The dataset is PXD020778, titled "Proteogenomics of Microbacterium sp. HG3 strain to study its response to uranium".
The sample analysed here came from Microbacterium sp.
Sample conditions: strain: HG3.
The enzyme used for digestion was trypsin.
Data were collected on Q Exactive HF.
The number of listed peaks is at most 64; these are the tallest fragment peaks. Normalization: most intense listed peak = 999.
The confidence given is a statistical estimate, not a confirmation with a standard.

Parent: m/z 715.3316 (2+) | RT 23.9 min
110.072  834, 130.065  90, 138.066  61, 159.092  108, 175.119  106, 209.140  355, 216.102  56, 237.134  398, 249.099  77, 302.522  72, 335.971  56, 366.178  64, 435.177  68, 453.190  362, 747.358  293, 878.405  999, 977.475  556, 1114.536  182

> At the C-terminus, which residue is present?
R, that is, arginine.

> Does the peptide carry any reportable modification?
No reportable modification.

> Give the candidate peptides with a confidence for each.
WEHVMSEQVER (confidence 99%)

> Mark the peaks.
878.405 (y7), 110.072 (imm. H), 977.475 (y8), 237.134 (internal HV), 453.190 (b3), 209.140 (internal HV-CO), 747.358 (y6), 1114.536 (y9), 159.092 (imm. W), 175.119 (y1), 435.177 (b3-H2O), 366.178 (internal EHV)

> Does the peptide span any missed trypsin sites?
Zero missed sites.